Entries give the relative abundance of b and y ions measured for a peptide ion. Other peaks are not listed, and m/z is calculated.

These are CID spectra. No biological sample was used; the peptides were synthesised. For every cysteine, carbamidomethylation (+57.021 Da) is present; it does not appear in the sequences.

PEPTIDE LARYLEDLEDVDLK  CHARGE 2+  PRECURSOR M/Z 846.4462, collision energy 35
> 260.197 172 [y2]
> 341.230 37 [b3]
> 375.224 93 [y3]
> 416.227 10 [y7++]
> 431.227 11 [b7++]
> 474.292 234 [y4]
> 487.769 29 [b8++]
> 504.293 16 [b4]
> 538.261 14 [y9++]
> 552.290 8 [b9++]
> 589.319 151 [y5]
> 609.804 116 [b10++]
> 617.377 77 [b5]
> 659.338 17 [b11++]
> 676.335 25 [y11++]
> 716.851 47 [b12++]
> 718.362 98 [y6]
> 746.420 266 [b6]
> 754.386 53 [y12++]
> 773.393 36 [b13++]
> 831.446 424 [y7]
> 861.446 615 [b7]
> 946.473 143 [y8]
> 974.531 143 [b8]
> 1075.515 78 [y9]
> 1103.573 291 [b9]
> 1188.599 45 [y10]
> 1218.600 731 [b10]
> 1317.668 177 [b11]
> 1351.663 51 [y11]
> 1432.695 999 [b12]
> 1545.780 244 [b13]
> 1578.801 1 [y13]

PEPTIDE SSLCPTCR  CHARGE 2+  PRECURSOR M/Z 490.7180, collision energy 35
> 175.071 28 [b2]
> 175.119 28 [y1]
> 267.129 4 [y4++]
> 288.155 48 [b3]
> 335.150 22 [y2]
> 347.144 144 [y5++]
> 403.686 348 [y6++]
> 436.197 33 [y3]
> 447.202 31 [y7++]
> 448.186 365 [b4]
> 533.250 999 [y4]
> 545.239 7 [b5]
> 646.286 10 [b6]
> 693.281 450 [y5]
> 806.317 73 [b7]
> 806.365 73 [y6]
> 893.397 1 [y7]

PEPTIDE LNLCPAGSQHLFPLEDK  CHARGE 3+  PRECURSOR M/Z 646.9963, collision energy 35
> 196.095 1 [y3++]
> 228.134 90 [b2]
> 262.140 14 [y2]
> 301.163 1 [y5++]
> 341.218 106 [b3]
> 391.182 3 [y3]
> 431.239 1 [y7++]
> 499.769 9 [y8++]
> 501.249 64 [b4]
> 504.266 2 [y4]
> 539.759 6 [b10++]
> 596.301 12 [b11++]
> 598.302 15 [b5]
> 601.319 35 [y5]
> 607.314 10 [y10++]
> 635.825 66 [y11++]
> 669.339 7 [b6]
> 669.835 7 [b12++]
> 671.344 24 [y12++]
> 718.361 2 [b13++]
> 719.870 999 [y13++]
> 726.360 3 [b7]
> 748.388 26 [y6]
> 799.885 492 [y14++]
> 813.392 5 [b8]
> 839.424 40 [b15++]
> 856.427 676 [y15++]
> 861.472 16 [y7]
> 896.938 10 [b16++]
> 913.449 78 [y16++]
> 941.451 2 [b9]
> 998.531 13 [y8]
> 1078.510 1 [b10]
> 1126.589 1 [y9]
> 1191.594 1 [b11]
> 1213.621 1 [y10]
> 1270.643 1 [y11]
> 1338.662 1 [b12]
> 1341.680 1 [y12]
> 1435.715 1 [b13]
> 1438.733 4 [y13]

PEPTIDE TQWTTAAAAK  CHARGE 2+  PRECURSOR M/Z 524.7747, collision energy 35
> 216.134 1 [y5++]
> 218.150 10 [y2]
> 230.114 312 [b2]
> 289.187 13 [y3]
> 317.182 1 [y7++]
> 360.224 17 [y4]
> 416.193 81 [b3]
> 431.261 25 [y5]
> 474.251 16 [y9++]
> 517.241 31 [b4]
> 532.309 37 [y6]
> 618.288 4 [b5]
> 633.357 169 [y7]
> 689.325 5 [b6]
> 760.362 7 [b7]
> 819.436 999 [y8]
> 831.400 13 [b8]
> 902.437 8 [b9]
> 947.495 1 [y9]

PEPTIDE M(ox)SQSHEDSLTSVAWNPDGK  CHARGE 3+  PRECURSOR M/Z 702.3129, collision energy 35
> 204.134 18 [y2]
> 235.075 15 [b2]
> 294.116 8 [b5++]
> 319.161 13 [y3]
> 358.637 22 [b6++]
> 358.672 22 [y6++]
> 363.133 5 [b3]
> 394.190 14 [y7++]
> 416.151 283 [b7++]
> 416.214 283 [y4]
> 443.725 45 [y8++]
> 450.165 18 [b4]
> 459.667 19 [b8++]
> 487.241 50 [y9++]
> 516.209 75 [b9++]
> 530.257 333 [y5]
> 537.764 60 [y10++]
> 566.732 137 [b10++]
> 587.224 67 [b5]
> 594.306 43 [y11++]
> 610.248 108 [b11++]
> 637.822 42 [y12++]
> 659.783 408 [b12++]
> 695.301 105 [b13++]
> 695.336 105 [y13++]
> 716.267 999 [b6]
> 716.336 999 [y6]
> 787.373 966 [y7]
> 788.341 790 [b14++]
> 831.294 80 [b7]
> 845.362 599 [b15++]
> 886.442 140 [y8]
> 893.889 26 [b16++]
> 918.326 47 [b8]
> 935.932 29 [y17++]
> 973.474 89 [y9]
> 979.448 24 [y18++]
> 1031.410 68 [b9]
> 1074.521 59 [y10]
> 1132.458 27 [b10]
> 1187.605 3 [y11]
> 1219.490 17 [b11]
> 1274.638 2 [y12]
> 1318.558 21 [b12]
> 1389.595 13 [b13]
> 1389.664 13 [y13]

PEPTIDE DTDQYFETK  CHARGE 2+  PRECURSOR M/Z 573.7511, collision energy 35
> 217.082 251 [b2]
> 248.160 258 [y2]
> 332.109 92 [b3]
> 344.171 1 [y5++]
> 377.203 340 [y3]
> 408.200 32 [y6++]
> 460.167 253 [b4]
> 465.714 224 [y7++]
> 516.238 97 [y8++]
> 524.271 680 [y4]
> 623.231 387 [b5]
> 687.335 726 [y5]
> 770.299 300 [b6]
> 815.393 340 [y6]
> 899.342 250 [b7]
> 930.420 999 [y7]
> 1000.389 124 [b8]
> 1031.468 2 [y8]

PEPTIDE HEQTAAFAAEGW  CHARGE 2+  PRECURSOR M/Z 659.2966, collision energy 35
> 205.097 126 [y1]
> 262.119 387 [y2]
> 267.109 4 [b2]
> 391.161 207 [y3]
> 393.182 9 [b7++]
> 395.167 24 [b3]
> 428.701 95 [b8++]
> 462.198 397 [y4]
> 464.220 139 [b9++]
> 496.215 34 [b4]
> 528.741 172 [b10++]
> 533.235 582 [y5]
> 557.252 457 [b11++]
> 567.252 201 [b5]
> 638.289 550 [b6]
> 680.304 453 [y6]
> 751.341 220 [y7]
> 785.358 777 [b7]
> 822.378 50 [y8]
> 856.395 603 [b8]
> 923.426 28 [y9]
> 927.432 620 [b9]
> 1051.484 2 [y10]
> 1056.474 999 [b10]
> 1113.496 519 [b11]

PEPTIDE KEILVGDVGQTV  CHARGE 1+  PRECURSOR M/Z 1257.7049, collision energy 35
> 371.229 29 [b3]
> 404.214 2 [y4]
> 484.313 71 [b4]
> 503.282 20 [y5]
> 583.381 427 [b5]
> 618.309 11 [y6]
> 640.403 140 [b6]
> 675.331 59 [y7]
> 755.430 999 [b7]
> 774.399 112 [y8]
> 854.498 841 [b8]
> 887.483 115 [y9]
> 911.520 208 [b9]
> 1000.567 49 [y10]
> 1039.578 732 [b10]
> 1129.610 27 [y11]
> 1140.626 720 [b11]

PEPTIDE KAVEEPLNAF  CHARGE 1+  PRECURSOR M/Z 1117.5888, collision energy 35
> 351.166 22 [y3]
> 428.250 28 [b4]
> 464.250 12 [y4]
> 557.293 381 [b5]
> 561.303 467 [y5]
> 654.346 94 [b6]
> 690.346 100 [y6]
> 767.430 311 [b7]
> 819.388 41 [y7]
> 881.473 342 [b8]
> 918.457 36 [y8]
> 952.510 999 [b9]
> 989.494 47 [y9]

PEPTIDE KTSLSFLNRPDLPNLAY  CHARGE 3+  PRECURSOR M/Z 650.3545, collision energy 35
> 182.081 6 [y1]
> 230.150 1 [b2]
> 253.118 42 [y2]
> 259.153 1 [b5++]
> 317.182 1 [b3]
> 366.202 4 [y3]
> 430.266 1 [b4]
> 446.250 1 [b8++]
> 480.245 2 [y4]
> 517.298 2 [b5]
> 524.301 34 [b9++]
> 529.785 4 [y9++]
> 572.827 1 [b10++]
> 577.298 36 [y5]
> 630.341 11 [b11++]
> 643.349 1 [y11++]
> 664.366 2 [b6]
> 686.883 118 [b12++]
> 690.382 3 [y6]
> 716.883 2 [y12++]
> 735.409 5 [b13++]
> 760.399 2 [y13++]
> 777.451 3 [b7]
> 792.431 295 [b14++]
> 805.409 1 [y7]
> 848.973 777 [b15++]
> 860.457 2 [y15++]
> 884.491 999 [b16++]
> 891.493 2 [b8]
> 902.462 16 [y8]
> 910.981 5 [y16++]
> 1047.595 1 [b9]
> 1058.563 2 [y9]
> 1144.647 1 [b10]
> 1172.606 2 [y10]
> 1259.674 1 [b11]
> 1372.758 1 [b12]

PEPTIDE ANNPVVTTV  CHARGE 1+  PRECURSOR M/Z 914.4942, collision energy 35
> 300.130 26 [b3]
> 320.182 5 [y3]
> 397.183 41 [b4]
> 496.251 114 [b5]
> 518.318 3 [y5]
> 595.320 699 [b6]
> 615.371 421 [y6]
> 696.367 479 [b7]
> 729.414 100 [y7]
> 797.415 999 [b8]
> 843.457 34 [y8]